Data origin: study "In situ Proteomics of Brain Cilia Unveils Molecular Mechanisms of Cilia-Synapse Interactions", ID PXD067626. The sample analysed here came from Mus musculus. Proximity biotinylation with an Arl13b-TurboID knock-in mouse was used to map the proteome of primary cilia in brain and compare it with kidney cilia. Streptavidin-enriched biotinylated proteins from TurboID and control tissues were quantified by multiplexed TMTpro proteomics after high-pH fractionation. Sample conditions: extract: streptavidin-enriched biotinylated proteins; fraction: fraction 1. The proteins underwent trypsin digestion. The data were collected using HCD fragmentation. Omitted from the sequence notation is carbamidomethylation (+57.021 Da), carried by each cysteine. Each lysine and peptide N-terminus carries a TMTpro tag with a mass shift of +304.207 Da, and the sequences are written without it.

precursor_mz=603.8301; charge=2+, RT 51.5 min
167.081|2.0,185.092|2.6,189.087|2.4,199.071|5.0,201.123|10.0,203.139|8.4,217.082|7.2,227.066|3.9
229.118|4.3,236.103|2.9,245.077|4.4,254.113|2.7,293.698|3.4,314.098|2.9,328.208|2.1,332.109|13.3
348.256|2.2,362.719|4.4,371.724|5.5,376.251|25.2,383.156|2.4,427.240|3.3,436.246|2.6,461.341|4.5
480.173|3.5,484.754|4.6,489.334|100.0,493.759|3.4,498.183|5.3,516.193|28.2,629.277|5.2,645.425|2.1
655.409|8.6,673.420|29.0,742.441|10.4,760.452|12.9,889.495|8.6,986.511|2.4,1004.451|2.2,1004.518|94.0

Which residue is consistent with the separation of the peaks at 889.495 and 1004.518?
Gap 115.023: aspartate (D), residue mass 115.027.

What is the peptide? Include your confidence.
ALPSSEDLA, probability 99%

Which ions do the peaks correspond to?
int PS-H2O 167.08, int PS 185.09, int SE-CO 189.09, int SE-H2O 199.07, int DL-CO 201.12, y2 203.14, int SE 217.08, int ED-H2O 227.07, int DL 229.12, int ED 245.08, int SED-H2O 314.10, int SED 332.11, a1 348.26, b1 376.25, a2 461.34, b2 489.33, int PSSED 516.19, int PSSEDL 629.28, a4 645.43, b4-H2O 655.41, b4 673.42, b5-H2O 742.44, b5 760.45, b6 889.50, b7-H2O 986.51, b7 1004.52

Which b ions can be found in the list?
b1, b2, b4, b5, b6 and b7.

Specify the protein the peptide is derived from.
Dynamin-like GTPase OPA1, mitochondrial (Opa1, P58281), residues 155 to 163 (other genes whose proteins hold it: 1).

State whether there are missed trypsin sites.
Missed cleavages: none.

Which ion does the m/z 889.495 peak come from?
m/z 889.495, ion b6, the first 6 residues (ALPSSE), charge 1+.